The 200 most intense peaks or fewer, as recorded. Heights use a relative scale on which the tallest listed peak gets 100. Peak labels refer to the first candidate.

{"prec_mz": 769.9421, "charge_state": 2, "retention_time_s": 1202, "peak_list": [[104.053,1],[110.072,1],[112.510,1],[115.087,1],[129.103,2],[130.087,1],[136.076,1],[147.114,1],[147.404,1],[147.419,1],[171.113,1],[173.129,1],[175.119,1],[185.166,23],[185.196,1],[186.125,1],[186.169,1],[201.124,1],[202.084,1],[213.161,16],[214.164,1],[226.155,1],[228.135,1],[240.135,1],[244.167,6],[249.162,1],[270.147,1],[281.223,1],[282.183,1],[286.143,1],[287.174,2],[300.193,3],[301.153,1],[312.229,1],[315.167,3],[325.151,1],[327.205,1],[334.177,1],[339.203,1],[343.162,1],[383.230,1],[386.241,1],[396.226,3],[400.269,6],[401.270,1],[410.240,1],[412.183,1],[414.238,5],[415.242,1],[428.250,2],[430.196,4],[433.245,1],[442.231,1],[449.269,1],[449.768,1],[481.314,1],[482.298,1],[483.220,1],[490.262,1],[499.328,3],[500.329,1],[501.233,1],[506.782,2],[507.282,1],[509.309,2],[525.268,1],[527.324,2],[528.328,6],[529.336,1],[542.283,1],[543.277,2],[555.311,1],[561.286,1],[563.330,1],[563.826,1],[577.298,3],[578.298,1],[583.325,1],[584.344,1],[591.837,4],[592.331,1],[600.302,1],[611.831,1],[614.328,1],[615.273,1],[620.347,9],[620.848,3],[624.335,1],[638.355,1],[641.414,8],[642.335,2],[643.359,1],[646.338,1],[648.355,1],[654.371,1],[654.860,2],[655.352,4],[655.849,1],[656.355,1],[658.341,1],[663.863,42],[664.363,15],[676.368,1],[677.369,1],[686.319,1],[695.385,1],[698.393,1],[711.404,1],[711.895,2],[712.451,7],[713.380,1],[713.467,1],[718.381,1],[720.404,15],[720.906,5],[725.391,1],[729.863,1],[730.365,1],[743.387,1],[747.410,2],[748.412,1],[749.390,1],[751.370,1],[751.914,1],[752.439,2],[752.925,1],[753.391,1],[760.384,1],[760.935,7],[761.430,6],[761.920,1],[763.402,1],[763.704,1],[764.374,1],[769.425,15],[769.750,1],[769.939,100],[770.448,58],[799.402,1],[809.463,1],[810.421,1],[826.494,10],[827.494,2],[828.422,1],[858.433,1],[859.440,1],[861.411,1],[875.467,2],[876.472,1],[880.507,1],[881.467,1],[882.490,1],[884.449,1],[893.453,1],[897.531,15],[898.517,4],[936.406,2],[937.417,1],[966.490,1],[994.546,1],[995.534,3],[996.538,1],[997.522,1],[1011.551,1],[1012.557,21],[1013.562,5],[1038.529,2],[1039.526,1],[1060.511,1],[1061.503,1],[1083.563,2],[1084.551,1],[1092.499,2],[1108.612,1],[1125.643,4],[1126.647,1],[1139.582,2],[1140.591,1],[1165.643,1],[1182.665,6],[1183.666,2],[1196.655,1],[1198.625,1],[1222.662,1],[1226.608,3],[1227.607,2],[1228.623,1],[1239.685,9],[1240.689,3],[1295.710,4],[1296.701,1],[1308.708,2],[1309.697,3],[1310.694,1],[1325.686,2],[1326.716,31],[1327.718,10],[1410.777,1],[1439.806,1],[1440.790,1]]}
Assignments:
147.114 y1 +K
244.167 y2 +P
400.269 y3 +R
528.328 y4 +Q
641.414 y5 +L
712.451 y6 +A
826.494 y7 +N
897.531 y8 +A
449.269 y8 2+
1012.557 y9 +D
506.782 y9 2+
1125.643 y10 +L
563.330 y10 2+
1182.665 y11 +G
591.837 y11 2+
1239.685 y12 +G
620.347 y12 2+
1326.716 y13 +S
663.863 y13 2+
1439.806 y14 +L
720.404 y14 2+
213.161 b2 +VL
300.193 b3 +S
414.238 b5 +GG
527.324 b6 +L
713.380 b8 +DA
1011.551 b11 +NAL
1295.710 b13 +QR
648.355 b13 2+
129.103 y1-H2O
130.087 y1-NH3
226.155 y2-H2O
809.463 y7-NH3
880.507 y8-NH3
994.546 y9-H2O
995.534 y9-NH3
1108.612 y10-NH3
1165.643 y11-NH3
583.325 y11-NH3 2+
1222.662 y12-NH3
611.831 y12-NH3 2+
1308.708 y13-H2O
1309.697 y13-NH3
654.860 y13-H2O 2+
655.352 y13-NH3 2+
711.404 y14-H2O 2+
711.895 y14-NH3 2+
282.183 b3-H2O
339.203 b4-H2O
396.226 b5-H2O
509.309 b6-H2O
624.335 b7-H2O
185.166 a2
386.241 a5
499.328 a6
760.935 precursor-H2O 2+
769.939 precursor 2+
171.113 int GL
173.129 int LS-CO
201.124 int LS
202.084 int SGG
228.135 int GGL
286.143 int GLD
315.167 int LSGG
343.162 int GGLD
186.169 a2 iso1
214.164 b2 iso1
401.270 y3 iso1
415.242 b5 iso1
449.768 y8 2+ iso1
500.329 a6 iso1
507.282 y9 2+ iso1
620.848 y12 2+ iso1
655.849 y13-NH3 2+ iso1
656.355 y13-NH3 2+ iso2
664.363 y13 2+ iso1
720.906 y14 2+ iso1
770.448 precursor 2+ iso1
827.494 y7 iso1
996.538 y9-NH3 iso1
1013.562 y9 iso1
1126.647 y10 iso1
1183.666 y11 iso1
1240.689 y12 iso1
1310.694 y13-NH3 iso1
1327.718 y13 iso1
Suggested sequence: VLSGGLDANALQRPK, probability 99%
Modifications: none
Chemical formula: C66H115N21O21
Precursor mass error: +7.8 ppm
Matched intensity: 81%
Source protein: Transcription termination factor Rho (rho, Q72BR3)
Residues: 282-296
Organism: Nitratidesulfovibrio vulgaris
Likely also present: VIVSTYQAVSGTGQK/2 at m/z 769.42, with b3 312.229, y4 433.245, y5 490.262, y6 577.298, y7 676.368, y9 875.467, y10 1038.529, y11 1139.582, y12 1226.608

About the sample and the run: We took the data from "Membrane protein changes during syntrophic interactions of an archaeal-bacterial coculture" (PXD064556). Species listed for the study: Nitratidesulfovibrio vulgaris str. Hildenborough and Methanococcus maripaludis S2. Sample details: material: whole cells; medium: CCMA medium, anaerobic, 37 °C; time: stationary phase. Protein cleavage by trypsin. The fragmentation method was HCD, and the measurements were made on Orbitrap Exploris 480.